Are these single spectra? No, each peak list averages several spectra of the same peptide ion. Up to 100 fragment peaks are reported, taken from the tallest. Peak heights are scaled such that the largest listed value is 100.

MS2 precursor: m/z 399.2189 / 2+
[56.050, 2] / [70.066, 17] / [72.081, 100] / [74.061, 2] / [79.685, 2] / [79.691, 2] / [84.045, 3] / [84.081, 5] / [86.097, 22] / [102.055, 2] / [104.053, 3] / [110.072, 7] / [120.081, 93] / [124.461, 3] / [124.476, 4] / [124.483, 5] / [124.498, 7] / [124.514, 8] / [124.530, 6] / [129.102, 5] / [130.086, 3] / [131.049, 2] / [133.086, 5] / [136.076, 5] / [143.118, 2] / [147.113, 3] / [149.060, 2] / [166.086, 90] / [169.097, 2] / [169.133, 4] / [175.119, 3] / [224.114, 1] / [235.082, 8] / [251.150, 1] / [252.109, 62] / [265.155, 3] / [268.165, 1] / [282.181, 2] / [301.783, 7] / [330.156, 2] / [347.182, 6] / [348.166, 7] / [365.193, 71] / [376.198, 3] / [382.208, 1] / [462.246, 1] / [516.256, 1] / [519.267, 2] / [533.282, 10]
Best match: NHIPAVF
Match probability: 0.98
PTMs: none
Formula: C38H56N10O9
Order not fixed by the main ion series: N1-H2
Ions assigned: imm. P (70.066), imm. V (72.081), imm. L/I (86.097), imm. H (110.072), imm. F (120.081), y1 (166.086), internal-PA (169.097), a2 (224.114), b2-NH3 (235.082), internal-HI (251.150), b2 (252.109), y2 (265.155), internal-PAV (268.165), internal-IPA (282.181), b3-H2O (347.182), b3-NH3 (348.166), b3 (365.193), b4 (462.246), b5-NH3 (516.256), b5 (533.282)

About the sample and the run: The sample analysed here came from Escherichia coli. How were the ions fragmented? By HCD.